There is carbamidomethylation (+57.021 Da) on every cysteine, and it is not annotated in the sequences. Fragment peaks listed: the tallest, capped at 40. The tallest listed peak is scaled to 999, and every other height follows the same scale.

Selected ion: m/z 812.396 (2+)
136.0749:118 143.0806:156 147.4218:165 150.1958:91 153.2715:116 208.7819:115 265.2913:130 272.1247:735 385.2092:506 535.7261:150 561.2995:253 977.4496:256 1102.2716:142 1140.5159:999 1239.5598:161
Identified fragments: {"136.0749": "imm Y", "143.0806": "b1", "272.1247": "b2", "385.2092": "b3", "561.2995": "y5", "977.4496": "y9", "1140.5159": "y10"}
Proposed peptide: (carb)-VELVYTAEDGTVER 40%
Neutral mass: 1622.777 Da

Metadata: The study's record names Spodoptera frugiperda and Trichoplusia ni. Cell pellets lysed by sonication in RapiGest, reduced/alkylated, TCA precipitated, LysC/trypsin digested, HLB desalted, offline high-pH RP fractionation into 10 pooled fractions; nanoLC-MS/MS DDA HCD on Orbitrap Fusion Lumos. Sample details: strain: High Five; material: cells; extract: tryptic peptides, high pH reversed-phase prefractionated; method: MaxQuant Andromeda peak list, HCD FTMS. Proteins were cut into peptides with trypsin. Charge deconvolution was applied to those fragments whose charge was readable.